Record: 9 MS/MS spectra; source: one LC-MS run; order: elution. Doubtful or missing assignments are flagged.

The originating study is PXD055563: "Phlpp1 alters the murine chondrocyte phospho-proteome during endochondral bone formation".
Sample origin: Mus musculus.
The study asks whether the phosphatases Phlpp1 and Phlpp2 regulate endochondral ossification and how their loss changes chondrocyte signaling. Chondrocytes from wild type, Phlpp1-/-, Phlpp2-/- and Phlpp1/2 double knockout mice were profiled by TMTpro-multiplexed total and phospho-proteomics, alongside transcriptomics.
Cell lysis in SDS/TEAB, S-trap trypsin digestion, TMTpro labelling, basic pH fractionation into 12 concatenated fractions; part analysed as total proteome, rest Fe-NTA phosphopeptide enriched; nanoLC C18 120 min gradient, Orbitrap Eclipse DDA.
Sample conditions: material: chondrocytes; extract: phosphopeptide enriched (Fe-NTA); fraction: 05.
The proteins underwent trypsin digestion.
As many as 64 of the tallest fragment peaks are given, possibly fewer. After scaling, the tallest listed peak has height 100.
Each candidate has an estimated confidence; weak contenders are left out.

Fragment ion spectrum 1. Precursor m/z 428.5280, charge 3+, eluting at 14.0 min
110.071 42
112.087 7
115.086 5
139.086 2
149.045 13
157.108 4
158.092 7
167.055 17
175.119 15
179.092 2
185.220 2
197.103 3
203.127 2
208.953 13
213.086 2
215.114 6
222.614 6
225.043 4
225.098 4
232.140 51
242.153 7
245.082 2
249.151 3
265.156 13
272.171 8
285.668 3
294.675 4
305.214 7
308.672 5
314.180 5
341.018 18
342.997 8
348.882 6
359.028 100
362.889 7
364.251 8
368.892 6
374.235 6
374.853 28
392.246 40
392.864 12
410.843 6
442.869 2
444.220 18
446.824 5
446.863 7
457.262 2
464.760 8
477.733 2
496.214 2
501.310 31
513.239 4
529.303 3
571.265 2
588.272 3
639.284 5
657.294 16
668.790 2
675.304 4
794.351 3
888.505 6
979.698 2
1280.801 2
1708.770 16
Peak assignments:
mz,ion
110.071,immonium H
112.087,immonium R-NH3
157.108,y1-H2O
158.092,y1-NH3
175.119,y1
197.103,HS-CO internal
213.086,PD internal
215.114,y2-NH3
222.614,y4 2+
225.098,HS internal
232.140,y2
265.156,b2 2+
305.214,whole tag
308.672,b3 2+
364.251,a1
392.246,b1
444.220,y4
477.733,b7-H3PO4 2+
501.310,a2
513.239,y5-H3PO4
529.303,b2
657.294,y7-H3PO4
794.351,y8-H3PO4
Best hit: [TMTpro]-SHSGS[Phospho]PDGR (uncertain); alternatively [TMTpro]-SHS[Phospho]GSPDGR (outside chance)
Protein's organism: Mus musculus

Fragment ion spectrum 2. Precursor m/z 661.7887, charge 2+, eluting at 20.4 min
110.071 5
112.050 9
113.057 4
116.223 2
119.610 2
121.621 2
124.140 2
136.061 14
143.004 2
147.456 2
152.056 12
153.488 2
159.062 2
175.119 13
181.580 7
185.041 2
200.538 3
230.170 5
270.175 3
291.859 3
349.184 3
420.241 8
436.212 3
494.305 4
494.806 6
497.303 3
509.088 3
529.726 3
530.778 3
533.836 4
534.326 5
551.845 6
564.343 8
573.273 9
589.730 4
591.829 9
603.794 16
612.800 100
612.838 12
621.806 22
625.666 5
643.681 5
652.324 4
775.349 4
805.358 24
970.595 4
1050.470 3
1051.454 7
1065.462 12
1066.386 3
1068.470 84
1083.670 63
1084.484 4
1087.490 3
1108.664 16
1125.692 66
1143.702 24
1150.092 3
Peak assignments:
mz,ion
110.071,immonium H
175.119,y1
349.184,y3
420.241,b1
436.212,y4
573.273,y5
612.800,precursor-H3PO4 2+
652.324,b3-H3PO4
805.358,y7-H3PO4
Best hit: [TMTpro]-DYS[Phospho]HSSSR (secure)
Calculated monoisotopic mass: 1321.5624 Da

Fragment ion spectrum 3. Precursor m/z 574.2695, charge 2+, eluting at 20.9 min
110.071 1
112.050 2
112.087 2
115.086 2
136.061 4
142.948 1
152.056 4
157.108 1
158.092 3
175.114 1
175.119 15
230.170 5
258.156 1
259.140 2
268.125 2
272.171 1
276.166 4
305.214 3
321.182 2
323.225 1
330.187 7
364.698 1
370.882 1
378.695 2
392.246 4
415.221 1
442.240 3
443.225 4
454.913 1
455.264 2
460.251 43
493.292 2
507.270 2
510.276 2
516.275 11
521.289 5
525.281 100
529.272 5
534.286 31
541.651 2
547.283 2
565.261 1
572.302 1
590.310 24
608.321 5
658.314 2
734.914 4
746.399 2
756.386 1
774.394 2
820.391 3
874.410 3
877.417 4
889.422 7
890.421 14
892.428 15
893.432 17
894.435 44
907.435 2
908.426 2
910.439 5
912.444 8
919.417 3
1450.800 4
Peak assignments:
mz,ion
112.087,immonium R-NH3
157.108,y1-H2O
158.092,y1-NH3
175.119,y1
258.156,y2-H2O
259.140,y2-NH3
276.166,y2
305.214,whole tag
392.246,b1
442.240,y4-H2O
443.225,y4-NH3
460.251,y4
493.292,a2
521.289,b2
525.281,precursor-H3PO4 2+
529.272,y5-H3PO4
565.261,precursor-H2O 2+
590.310,b3-H3PO4
658.314,y6-H3PO4
774.394,b5-H3PO4
Best hit: [TMTpro]-SES[Phospho]PSTR (secure)
Calculated monoisotopic mass: 1146.5243 Da

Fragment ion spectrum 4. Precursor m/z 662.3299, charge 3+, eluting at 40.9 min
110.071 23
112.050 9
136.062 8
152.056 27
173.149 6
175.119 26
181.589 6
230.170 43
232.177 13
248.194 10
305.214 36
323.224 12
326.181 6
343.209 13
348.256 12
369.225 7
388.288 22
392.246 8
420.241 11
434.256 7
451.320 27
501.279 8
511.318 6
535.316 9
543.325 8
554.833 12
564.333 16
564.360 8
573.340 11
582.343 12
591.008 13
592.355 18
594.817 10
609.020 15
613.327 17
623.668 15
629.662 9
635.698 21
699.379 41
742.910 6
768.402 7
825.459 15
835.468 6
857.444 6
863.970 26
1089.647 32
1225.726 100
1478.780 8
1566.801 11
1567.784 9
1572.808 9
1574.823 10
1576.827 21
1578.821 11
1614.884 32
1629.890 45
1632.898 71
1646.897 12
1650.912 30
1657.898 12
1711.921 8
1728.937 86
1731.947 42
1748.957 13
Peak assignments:
mz,ion
175.119,y1
305.214,whole tag
326.181,y3-NH3
343.209,y3
392.246,b1
501.279,y5
511.318,b4-H3PO4 2+
594.817,b5-H3PO4 2+
699.379,y7
768.402,y8-H3PO4
Best hit: [TMTpro]-SQS[Phospho]K[TMTpro]S[Phospho]PTGTPAR (favoured); alternatively [TMTpro]-S[Phospho]QSK[TMTpro]S[Phospho]PTGTPAR (outside chance)
Protein's organism: Mus musculus

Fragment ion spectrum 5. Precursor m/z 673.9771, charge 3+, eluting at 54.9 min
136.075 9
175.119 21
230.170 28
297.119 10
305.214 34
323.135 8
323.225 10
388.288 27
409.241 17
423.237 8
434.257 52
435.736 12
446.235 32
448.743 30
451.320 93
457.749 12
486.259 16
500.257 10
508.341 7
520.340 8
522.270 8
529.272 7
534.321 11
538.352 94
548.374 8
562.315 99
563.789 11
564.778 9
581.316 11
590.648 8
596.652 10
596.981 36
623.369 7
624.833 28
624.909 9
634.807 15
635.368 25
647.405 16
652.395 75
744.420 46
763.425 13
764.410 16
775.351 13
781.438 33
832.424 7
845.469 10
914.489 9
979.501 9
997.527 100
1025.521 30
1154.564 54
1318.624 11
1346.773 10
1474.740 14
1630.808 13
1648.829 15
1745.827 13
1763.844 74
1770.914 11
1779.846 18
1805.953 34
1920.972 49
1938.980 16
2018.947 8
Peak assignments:
mz,ion
305.214,whole tag
434.257,b1
451.320,y1
520.340,y2-H2O
534.321,a2
538.352,y2
562.315,b2
635.368,y3-NH3
647.405,a3
652.395,y3
744.420,b4-H3PO4
763.425,y4-H2O
764.410,y4-NH3
781.438,y4
845.469,b5-H3PO4
979.501,y6-H3PO4
Best hit: [TMTpro]-EQLS[Phospho]TS[Phospho]EENSK[TMTpro] (probable); alternatively [TMTpro]-EQLST[Phospho]S[Phospho]EENSK[TMTpro] (outside chance)
Calculated monoisotopic mass: 2018.9096 Da
Protein's organism: Bos taurus

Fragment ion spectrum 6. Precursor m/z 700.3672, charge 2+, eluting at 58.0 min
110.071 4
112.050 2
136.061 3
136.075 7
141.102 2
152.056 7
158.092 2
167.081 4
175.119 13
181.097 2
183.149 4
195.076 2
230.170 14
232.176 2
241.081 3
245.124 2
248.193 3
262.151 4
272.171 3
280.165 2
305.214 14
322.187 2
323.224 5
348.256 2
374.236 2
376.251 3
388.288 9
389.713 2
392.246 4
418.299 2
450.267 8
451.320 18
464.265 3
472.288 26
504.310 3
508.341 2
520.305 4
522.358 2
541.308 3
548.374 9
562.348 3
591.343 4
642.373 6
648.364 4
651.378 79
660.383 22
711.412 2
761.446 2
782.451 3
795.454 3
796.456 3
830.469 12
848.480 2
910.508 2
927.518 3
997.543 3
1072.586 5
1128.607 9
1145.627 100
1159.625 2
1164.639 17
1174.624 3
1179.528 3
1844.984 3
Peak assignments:
mz,ion
158.092,y1-NH3
175.119,y1
245.124,y2-NH3
262.151,y2
305.214,whole tag
392.246,b1
472.288,y4
520.305,b2
541.308,y5-H3PO4
591.343,b3
648.364,b4
651.378,precursor-H3PO4 2+
711.412,y7-H3PO4
761.446,b5
782.451,y8-H3PO4
830.469,b6-H3PO4
910.508,y9-H3PO4
927.518,b7-H3PO4
Best hit: [TMTpro]-SQAGLS[Phospho]PISR (secure)
Calculated monoisotopic mass: 1398.7193 Da
Protein's organism: Mus musculus

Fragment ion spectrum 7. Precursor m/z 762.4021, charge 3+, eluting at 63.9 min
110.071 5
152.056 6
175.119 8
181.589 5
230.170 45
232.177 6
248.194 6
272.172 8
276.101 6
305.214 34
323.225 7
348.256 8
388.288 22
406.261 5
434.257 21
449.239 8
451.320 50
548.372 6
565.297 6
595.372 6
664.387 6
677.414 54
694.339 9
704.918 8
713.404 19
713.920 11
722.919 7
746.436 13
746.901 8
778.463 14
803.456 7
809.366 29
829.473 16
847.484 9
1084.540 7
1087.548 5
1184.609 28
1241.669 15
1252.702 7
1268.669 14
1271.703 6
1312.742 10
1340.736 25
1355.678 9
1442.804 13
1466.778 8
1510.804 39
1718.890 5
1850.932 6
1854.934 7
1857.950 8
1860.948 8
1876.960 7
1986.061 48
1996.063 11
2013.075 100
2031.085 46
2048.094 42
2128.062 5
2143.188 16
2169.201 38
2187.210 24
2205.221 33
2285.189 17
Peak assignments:
mz,ion
305.214,whole tag
406.261,a1
434.257,b1
451.320,y1
565.297,b2
677.414,y3
694.339,b3
746.436,y4-H3PO4
809.366,b4
847.484,y5-H3PO4
1241.669,b5
1312.742,a6
1340.736,b6
1510.804,b8-H3PO4
2285.189,precursor
Best hit: [TMTpro]-EMEDK[TMTpro]VTS[Phospho]PEK[TMTpro] (probable)
Calculated monoisotopic mass: 2284.1844 Da
Protein's organism: Mus musculus

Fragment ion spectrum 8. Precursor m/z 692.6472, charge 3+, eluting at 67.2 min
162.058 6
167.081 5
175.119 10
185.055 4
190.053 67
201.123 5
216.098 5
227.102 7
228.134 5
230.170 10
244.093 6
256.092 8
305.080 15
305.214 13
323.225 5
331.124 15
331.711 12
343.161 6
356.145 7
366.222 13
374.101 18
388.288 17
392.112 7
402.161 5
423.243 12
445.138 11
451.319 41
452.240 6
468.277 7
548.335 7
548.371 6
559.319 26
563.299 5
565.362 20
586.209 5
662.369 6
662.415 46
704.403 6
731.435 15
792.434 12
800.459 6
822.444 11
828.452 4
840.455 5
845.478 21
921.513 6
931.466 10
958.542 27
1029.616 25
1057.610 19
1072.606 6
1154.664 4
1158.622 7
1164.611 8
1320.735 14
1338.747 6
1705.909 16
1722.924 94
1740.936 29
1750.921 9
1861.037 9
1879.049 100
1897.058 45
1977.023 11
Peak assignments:
mz,ion
162.058,a1
190.053,b1
305.080,b2
305.214,whole tag
331.124,SQD internal
331.711,y3 2+
343.161,DIN internal
366.222,y4-H3PO4 2+
374.101,b3-H2O
392.112,b3
402.161,ASQD internal
423.243,y5-H3PO4 2+
445.138,b4-H2O
451.319,y1
548.335,y2-NH3
565.362,y2
662.415,y3
731.435,y4-H3PO4
845.478,y5-H3PO4
1072.606,y7-H3PO4
Best hit: [Acetyl]-M[Oxidation]DSASQDINLNS[Phospho]PNK[TMTpro] (secure)
Calculated monoisotopic mass: 2074.9203 Da
Protein's organism: Mus musculus

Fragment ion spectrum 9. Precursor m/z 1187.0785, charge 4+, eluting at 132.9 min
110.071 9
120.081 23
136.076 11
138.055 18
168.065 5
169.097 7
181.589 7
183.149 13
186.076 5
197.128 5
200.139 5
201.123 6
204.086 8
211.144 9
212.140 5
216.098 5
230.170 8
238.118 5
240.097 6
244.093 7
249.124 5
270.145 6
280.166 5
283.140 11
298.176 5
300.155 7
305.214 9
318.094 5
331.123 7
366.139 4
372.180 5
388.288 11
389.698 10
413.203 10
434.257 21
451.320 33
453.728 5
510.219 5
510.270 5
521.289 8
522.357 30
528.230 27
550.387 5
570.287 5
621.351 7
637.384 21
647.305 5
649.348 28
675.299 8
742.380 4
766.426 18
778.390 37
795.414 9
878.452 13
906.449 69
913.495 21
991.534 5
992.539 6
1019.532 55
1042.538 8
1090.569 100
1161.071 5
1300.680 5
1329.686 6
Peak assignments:
mz,ion
120.081,immonium F
169.097,AP internal
183.149,PL-CO internal
201.123,LS internal
211.144,PL internal
216.098,SQ internal
244.093,QD internal
280.166,PLS-H2O internal
283.140,PAN internal
298.176,PLS internal
300.155,LDA internal
305.214,whole tag
318.094,SDD internal
331.123,SQD internal
413.203,PLSD internal
434.257,b1
451.320,y1
521.289,b2
522.357,y2
528.230,PLSDD internal
570.287,PANISS internal
621.351,a3
637.384,y3
649.348,b3
675.299,PLSDDF internal
766.426,y4
778.390,b4
878.452,a5
906.449,b5
913.495,y5
991.534,a6
992.539,a6 isotope
1019.532,b6
1042.538,y6
1090.569,b7
1329.686,y9
Best hit: [TMTpro]-ESQEQLAPLSDDFLLDALSQDFSS[Phospho]PANISSLEFEDAK[TMTpro] (uncertain); alternatively [TMTpro]-ESQEQLAPLS[Phospho]DDFLLDALSQDFSSPANISSLEFEDAK[TMTpro] (outside chance); alternatively [TMTpro]-ESQEQLAPLSDDFLLDALS[Phospho]QDFSSPANISSLEFEDAK[TMTpro] (outside chance); alternatively [TMTpro]-ESQEQLAPLSDDFLLDALSQDFS[Phospho]SPANISSLEFEDAK[TMTpro] (outside chance)
Protein's organism: Mus musculus